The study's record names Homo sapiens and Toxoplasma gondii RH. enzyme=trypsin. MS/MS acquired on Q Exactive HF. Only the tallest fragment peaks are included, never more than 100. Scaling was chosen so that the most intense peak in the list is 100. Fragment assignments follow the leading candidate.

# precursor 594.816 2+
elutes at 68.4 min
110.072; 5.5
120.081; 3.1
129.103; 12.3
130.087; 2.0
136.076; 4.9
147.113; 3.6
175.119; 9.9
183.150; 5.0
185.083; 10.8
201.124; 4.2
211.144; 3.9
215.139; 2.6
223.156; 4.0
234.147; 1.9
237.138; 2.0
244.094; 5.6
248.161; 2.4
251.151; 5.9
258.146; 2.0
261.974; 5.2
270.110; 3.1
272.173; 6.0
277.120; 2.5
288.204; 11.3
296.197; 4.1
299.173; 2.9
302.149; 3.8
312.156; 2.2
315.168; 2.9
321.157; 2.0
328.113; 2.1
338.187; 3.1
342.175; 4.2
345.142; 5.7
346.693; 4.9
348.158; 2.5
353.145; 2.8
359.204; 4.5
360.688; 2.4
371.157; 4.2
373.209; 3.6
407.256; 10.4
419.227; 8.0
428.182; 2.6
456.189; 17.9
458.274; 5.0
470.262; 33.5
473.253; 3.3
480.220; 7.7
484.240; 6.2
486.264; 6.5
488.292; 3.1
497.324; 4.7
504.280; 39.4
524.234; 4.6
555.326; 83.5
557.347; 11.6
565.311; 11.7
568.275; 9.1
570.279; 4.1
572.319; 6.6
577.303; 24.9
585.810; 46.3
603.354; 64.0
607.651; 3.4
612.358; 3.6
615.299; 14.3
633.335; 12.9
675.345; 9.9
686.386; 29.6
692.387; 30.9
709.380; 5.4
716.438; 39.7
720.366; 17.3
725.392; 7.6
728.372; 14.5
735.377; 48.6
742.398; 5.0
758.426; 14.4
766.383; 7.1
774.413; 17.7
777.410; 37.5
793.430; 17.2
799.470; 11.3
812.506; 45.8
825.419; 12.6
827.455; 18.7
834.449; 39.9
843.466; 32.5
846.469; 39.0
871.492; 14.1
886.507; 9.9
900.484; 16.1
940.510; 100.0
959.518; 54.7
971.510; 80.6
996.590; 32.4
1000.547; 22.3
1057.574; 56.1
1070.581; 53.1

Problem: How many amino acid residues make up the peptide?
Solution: 10 residues long.

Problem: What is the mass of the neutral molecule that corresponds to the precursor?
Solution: Applying (m/z − 1.00728) × 2 yields 1187.617 Da.

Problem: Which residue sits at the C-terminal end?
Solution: The residue is arginine (R).

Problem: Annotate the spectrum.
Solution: 175.119 y1, 288.204 y2, 328.113 b3-NH3, 345.142 b3, 486.264 y4-H2O, 504.280 y4, 568.275 b5-H2O, 585.810 parent-H2O++, 603.354 y5, 716.438 y6, 959.518 y8

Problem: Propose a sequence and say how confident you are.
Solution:
- QTDQLVSELR (secure, 99%)
Likely co-fragmented peptide: KVPGDTIVHVYVNPSR, charge 3, m/z 594.33; its peaks: 359.204 y3, 572.319 y5, 735.377 y6, 834.449 y7, 971.510 y8, 1070.581 y9